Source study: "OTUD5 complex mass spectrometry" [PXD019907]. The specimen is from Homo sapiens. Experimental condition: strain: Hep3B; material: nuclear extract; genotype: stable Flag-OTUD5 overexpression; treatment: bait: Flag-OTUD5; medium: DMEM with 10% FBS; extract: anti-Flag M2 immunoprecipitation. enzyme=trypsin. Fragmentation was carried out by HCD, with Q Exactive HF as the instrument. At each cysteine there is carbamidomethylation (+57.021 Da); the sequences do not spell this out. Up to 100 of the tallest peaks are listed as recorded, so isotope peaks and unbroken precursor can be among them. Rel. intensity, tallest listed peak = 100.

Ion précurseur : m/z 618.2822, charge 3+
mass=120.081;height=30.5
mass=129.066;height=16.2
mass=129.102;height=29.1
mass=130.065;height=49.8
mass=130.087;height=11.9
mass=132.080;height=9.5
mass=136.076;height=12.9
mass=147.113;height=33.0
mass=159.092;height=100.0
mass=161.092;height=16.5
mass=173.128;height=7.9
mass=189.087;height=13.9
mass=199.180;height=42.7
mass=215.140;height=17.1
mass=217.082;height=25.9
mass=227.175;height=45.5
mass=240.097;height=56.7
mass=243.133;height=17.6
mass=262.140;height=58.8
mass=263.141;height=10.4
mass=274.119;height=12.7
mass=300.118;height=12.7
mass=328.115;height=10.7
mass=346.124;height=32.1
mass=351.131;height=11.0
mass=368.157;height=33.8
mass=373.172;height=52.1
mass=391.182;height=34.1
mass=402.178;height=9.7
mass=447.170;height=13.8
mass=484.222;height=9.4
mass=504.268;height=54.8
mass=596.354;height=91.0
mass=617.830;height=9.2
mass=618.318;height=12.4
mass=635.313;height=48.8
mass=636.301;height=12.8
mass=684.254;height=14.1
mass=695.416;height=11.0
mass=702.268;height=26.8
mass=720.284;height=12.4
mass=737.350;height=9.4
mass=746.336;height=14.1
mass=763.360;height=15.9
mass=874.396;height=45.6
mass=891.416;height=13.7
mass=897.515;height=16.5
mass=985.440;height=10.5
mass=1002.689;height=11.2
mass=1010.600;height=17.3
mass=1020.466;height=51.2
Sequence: TSEESWIEQQMLEDK (confidence 0.99)
Modified residues: none | Calculated mass: 1851.8197 Da | Share of listed intensity explained: 59% | Cleavages seen: 11 of 14 | Protein: OTU domain-containing protein 5 (OTUD5, Q96G74) | Organism: Homo sapiens | Precursor neutral mass: 1851.825 Da | Stretches of unproven order: T1-S2, S5-W6
Assigned peaks: 129.102 y1-H2O, 130.087 y1-NH3, 147.113 y1, 159.092 W immonium, 161.092 a2, 189.087 b2, 215.140 int IE-CO, 217.082 int SE, 243.133 int IE, 262.140 y2, 263.141 y2 13C, 274.119 int SW, 300.118 b3-H2O, 328.115 int SEE-H2O, 346.124 int SEE, 373.172 y3-H2O, 391.182 y3, 447.170 b4, 504.268 y4, 635.313 y5, 702.268 b6-H2O, 720.284 b6, 746.336 y6-NH3, 763.360 y6, 874.396 y7-NH3, 891.416 y7, 1020.466 y8